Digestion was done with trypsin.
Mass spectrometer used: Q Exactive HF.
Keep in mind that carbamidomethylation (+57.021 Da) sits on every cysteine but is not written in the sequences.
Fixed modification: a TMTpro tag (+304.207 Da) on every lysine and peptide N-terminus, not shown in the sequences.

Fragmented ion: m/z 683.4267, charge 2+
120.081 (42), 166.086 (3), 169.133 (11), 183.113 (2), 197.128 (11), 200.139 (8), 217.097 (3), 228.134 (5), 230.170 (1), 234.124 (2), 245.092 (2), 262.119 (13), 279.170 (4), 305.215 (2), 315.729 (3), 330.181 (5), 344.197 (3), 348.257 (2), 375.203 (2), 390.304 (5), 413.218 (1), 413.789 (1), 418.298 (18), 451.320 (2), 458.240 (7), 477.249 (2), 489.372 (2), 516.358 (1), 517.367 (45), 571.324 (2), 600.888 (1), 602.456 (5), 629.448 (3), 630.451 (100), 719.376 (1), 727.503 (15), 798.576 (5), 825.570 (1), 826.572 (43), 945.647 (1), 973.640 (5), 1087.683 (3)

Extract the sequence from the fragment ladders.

Precursor: m/z 683.4267; charge: 2+; neutral mass: 1364.839 Da.

Start at 1.007 (a proton) and follow the b series from the N-terminus:
b1 418.298: +417.291 = L/I with the terminal +304.21
b2 517.367: +99.069 = V
b3 630.451: +113.084 = L/I
b4 727.503: +97.052 = P
b5 826.572: +99.069 = V
b6 973.640: +147.068 = F
b7 1087.683: +114.043 = N
From the last b ion to the whole peptide (MH+, less water): 260.15 = a gap that could be F + L/I

Result: LVLPVFN[260.15 Da], incomplete where a mass is shown. L is written for L/I.

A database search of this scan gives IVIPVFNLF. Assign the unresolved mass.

LF weighs 260.152, for the gap of 260.15.
Its calculated mass is 1364.839 Da, and the precursor gives 1364.839.

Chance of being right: 99%
Annotated peaks:
630.45	b3
517.37	b2
826.57	b5
120.08	imm. F
418.30	b1
727.50	b4
262.12	int FN
169.13	int PV-CO
197.13	int PV
200.14	int NL-CO
458.24	int PVFN
390.30	a1
228.13	int NL
602.46	a3
798.58	a5
973.64	b6
279.17	y2
344.20	int PVF
1087.68	b7
166.09	y1
305.22	cleaved tag
571.32	int PVFNL
375.20	y3-H2O
489.37	a2
234.12	int FN-CO
945.65	a6
719.38	y6-NH3